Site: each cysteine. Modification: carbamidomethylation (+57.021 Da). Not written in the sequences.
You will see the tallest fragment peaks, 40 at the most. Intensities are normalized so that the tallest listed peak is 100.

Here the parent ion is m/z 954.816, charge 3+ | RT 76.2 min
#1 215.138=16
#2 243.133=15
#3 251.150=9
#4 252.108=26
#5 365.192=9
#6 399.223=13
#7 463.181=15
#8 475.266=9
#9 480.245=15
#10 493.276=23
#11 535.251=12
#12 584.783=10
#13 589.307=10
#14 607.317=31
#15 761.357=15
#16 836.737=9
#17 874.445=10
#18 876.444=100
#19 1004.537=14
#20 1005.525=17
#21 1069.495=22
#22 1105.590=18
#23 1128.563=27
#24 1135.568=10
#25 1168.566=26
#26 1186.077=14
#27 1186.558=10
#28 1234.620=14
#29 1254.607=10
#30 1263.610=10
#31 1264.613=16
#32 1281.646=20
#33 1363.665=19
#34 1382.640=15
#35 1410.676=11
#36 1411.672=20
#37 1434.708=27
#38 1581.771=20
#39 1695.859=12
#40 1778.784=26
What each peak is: 480.245 (y4), 876.444 (y8), 1004.537 (y9 +K), 1105.590 (y10 +T), 1234.620 (y11 +E), 1363.665 (y12 +E), 1434.708 (y13 +A), 1581.771 (y14 +F), 1128.563 (y20^2), 243.133 (b2 +EI), 493.276 (b4 +IH), 607.317 (b5 +N), 1069.495 (b9), 535.251 (b9^2), 1168.566 (b10 +V), 584.783 (b10^2), 1281.646 (b11 +L), 475.266 (b4-H2O), 589.307 (b5-H2O), 1264.613 (b11-NH3), 1411.672 (b12-NH3), 215.138 (a2), 251.150 (internal IH), 252.108 (internal HN), 365.192 (internal IHN), 463.181 (internal PSYD)
Candidate: EIIHNPSYDVLFAEETKPGLEGFEK (65%); else EILHNPSYDVLFAEETKPGLEGFEK (30%)
I/L variants: identical fragment masses.
Observed mass: 2861.426 Da
Further peaks fit a co-eluting peptide: AVLDVFEEGTEASAATAVK, 2+, precursor 954.49. Ions: 399.223 (b4), 1005.525 (y11), 1263.610 (y13), 1410.676 (y14)

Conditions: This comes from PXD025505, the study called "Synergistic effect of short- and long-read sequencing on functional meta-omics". The sample: organism: human gut metagenome; material: feces; clinical group: healthy; extract: protein fraction from sequential DNA/RNA/protein extraction, in-gel tryptic digest. The proteins underwent trypsin digestion. Instrument | Q Exactive HF.